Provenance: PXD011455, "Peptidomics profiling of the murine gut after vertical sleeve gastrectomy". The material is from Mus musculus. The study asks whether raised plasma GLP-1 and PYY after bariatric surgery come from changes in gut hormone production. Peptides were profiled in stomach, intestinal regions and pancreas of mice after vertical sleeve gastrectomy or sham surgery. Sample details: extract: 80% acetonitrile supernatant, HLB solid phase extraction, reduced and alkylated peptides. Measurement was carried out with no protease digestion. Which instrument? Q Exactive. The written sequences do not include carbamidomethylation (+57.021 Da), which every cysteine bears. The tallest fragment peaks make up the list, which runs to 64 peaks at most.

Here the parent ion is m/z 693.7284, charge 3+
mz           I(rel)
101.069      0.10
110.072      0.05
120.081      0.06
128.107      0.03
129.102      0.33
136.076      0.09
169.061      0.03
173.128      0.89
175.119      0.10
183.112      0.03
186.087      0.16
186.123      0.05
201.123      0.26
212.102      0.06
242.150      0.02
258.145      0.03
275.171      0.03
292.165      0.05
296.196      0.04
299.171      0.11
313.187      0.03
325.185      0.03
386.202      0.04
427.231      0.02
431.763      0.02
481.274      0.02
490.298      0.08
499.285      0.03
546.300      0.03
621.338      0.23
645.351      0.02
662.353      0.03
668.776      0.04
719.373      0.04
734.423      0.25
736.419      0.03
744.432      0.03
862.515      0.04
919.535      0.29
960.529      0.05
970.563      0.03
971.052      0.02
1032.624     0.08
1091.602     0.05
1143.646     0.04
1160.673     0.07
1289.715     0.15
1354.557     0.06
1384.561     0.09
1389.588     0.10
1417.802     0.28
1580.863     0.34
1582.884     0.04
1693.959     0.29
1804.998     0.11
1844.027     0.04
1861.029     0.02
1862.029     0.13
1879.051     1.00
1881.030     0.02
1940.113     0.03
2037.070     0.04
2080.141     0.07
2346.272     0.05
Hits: {"TVGQLYKEQLAKLM[Oxidation]ATLR": "very strong"}
Modifications: oxidation on M14 | Molecular formula: C92H159N25O27S | Share of listed intensity explained: 69% | Cleavages seen: 10 of 17 | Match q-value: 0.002 | Species: Mus musculus | Measured neutral mass: 2078.163 Da | Residues the ladder does not order: T1-V2, A11-L17
Labelled peaks:
y1 +R 175.12
y8 919.54
y9 +L 1032.62
y10 +Q 1160.67
y11 +E 1289.72
y12 +K 1417.80
y13 +Y 1580.86
y14 +L 1693.96
y16 +GQ 1879.05
b2 +TV 201.12
b3 +G 258.15
b4 +Q 386.20
b5 +L 499.29
b6 +Y 662.35
y3-H2O^2+ 186.12
y10-NH3 1143.65
y15-NH3 1805.00
y16-H2O 1861.03
y16-NH3 1862.03
b2-H2O 183.11
b5-H2O 481.27
a2 173.13
internal-GQ 186.09
internal-QL 242.15
internal-YK 292.17
internal-GQL 299.17
internal-QLA 313.19
imm. Q 101.07
imm. Y 136.08